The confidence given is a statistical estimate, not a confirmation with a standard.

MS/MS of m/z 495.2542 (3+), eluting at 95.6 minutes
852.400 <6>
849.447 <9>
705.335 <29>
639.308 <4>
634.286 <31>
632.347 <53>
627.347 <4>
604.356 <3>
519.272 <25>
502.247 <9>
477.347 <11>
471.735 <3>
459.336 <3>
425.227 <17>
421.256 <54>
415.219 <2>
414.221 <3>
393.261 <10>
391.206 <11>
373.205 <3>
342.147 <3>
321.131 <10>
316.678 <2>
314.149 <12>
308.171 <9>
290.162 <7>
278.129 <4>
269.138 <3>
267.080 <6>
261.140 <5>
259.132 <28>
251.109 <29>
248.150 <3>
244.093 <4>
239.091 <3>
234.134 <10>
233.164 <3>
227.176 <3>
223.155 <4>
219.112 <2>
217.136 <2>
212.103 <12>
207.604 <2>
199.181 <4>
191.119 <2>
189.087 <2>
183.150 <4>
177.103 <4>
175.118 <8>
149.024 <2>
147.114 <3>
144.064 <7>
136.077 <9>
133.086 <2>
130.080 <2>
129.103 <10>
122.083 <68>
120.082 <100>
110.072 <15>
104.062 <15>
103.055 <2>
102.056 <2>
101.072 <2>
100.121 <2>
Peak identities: y1 175.118, y2 278.129, y3 391.206, y4 519.272, y5 634.286, y6 705.335, y7 852.400, b3 308.171, b4 421.256, b6 632.347, b6++ 316.678, y4-NH3 502.247, b3-H2O 290.162, a2 223.155, a4 393.261, a6 604.356, internal FA-CO 191.119, internal PN 212.103, internal FA 219.112, internal DQ 244.093, Imm-Q 101.072, Imm-H 110.072, Imm-F 120.082
Sequence: HLGLPNFADQICR
Certainty: 0.99
Other contenders: -
Modified residues: none; Molecular formula: C65H102N20O18S; Calculated mass: 1482.7402 Da; Precursor mass error: +0.4 ppm; Share of listed intensity explained: 56%; Cleavages seen: 9 of 12

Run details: Sample from Paramecium tetraurelia. Conditions of this sample: material: whole-cell extract; time: beginning of sexual cycle (meiosis); medium: WGP medium, then starved; extract: anti-FLAG immunoprecipitate. The peptides come from proteins digested with trypsin. MS used: Q Exactive.